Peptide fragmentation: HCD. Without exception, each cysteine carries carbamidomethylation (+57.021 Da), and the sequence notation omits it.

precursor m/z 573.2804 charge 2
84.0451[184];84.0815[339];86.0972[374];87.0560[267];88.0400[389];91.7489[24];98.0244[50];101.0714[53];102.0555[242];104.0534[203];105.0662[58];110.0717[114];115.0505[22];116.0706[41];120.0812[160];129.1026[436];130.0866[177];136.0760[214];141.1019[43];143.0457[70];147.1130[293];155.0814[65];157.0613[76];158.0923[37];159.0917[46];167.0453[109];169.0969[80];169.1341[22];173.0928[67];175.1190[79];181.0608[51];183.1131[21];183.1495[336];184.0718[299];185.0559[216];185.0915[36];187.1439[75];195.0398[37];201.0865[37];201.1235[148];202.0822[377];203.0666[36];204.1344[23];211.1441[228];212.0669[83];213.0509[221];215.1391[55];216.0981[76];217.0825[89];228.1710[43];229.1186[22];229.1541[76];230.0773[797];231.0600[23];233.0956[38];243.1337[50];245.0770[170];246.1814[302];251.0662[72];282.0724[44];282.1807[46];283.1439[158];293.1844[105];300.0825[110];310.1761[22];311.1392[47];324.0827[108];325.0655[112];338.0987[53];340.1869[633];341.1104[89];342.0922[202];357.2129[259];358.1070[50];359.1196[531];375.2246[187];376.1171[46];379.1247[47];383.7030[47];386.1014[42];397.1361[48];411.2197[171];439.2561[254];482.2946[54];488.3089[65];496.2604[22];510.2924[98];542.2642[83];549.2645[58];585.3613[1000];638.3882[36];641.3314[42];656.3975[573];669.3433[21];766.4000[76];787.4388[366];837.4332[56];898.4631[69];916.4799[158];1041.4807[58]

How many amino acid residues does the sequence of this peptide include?
Residue count: 10.

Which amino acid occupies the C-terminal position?
It is lysine (K).

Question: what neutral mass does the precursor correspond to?
The neutral mass is 1144.546 Da, from (m/z − 1.00728) × 2.

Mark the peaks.
147.1130 -> y1, 246.1814 -> y2, 375.2246 -> y3, 488.3089 -> y4, 585.3613 -> y5, 293.1844 -> y5++, 656.3975 -> y6, 787.4388 -> y7, 916.4799 -> y8, 230.0773 -> b2, 359.1196 -> b3, 129.1026 -> y1-H2O, 130.0866 -> y1-NH3, 228.1710 -> y2-H2O, 229.1541 -> y2-NH3, 357.2129 -> y3-H2O, 638.3882 -> y6-H2O, 898.4631 -> y8-H2O, 212.0669 -> b2-H2O, 213.0509 -> b2-NH3, 341.1104 -> b3-H2O, 342.0922 -> b3-NH3, 87.0560 -> a1, 202.0822 -> a2, 141.1019 -> internal AP-CO, 169.0969 -> internal AP, 183.1495 -> internal PI-CO, 201.1235 -> internal EV-CO, 211.1441 -> internal PI, 215.1391 -> internal IE-CO, 217.0825 -> internal DE-CO, 229.1186 -> internal EV, 243.1337 -> internal IE, 245.0770 -> internal DE, 282.1807 -> internal API, 340.1869 -> internal PIE, 358.1070 -> internal DEM-H2O, 376.1171 -> internal DEM, 439.2561 -> internal PIEV, 84.0451 -> imm. E-H2O, 84.0815 -> imm. K-NH3, 86.0972 -> imm. L/I, 88.0400 -> imm. D, 102.0555 -> imm. E, 104.0534 -> imm. M

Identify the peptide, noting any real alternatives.
NDEMAPIEVK
Estimated probability: 0.99

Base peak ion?
It is y5 at m/z 585.3613: the last 5 residues (PIEVK), charge 1+.

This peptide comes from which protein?
3-ketoacyl-CoA thiolase, mitochondrial (ACAA2, P42765), residues 200 to 209.

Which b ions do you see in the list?
b2 and b3.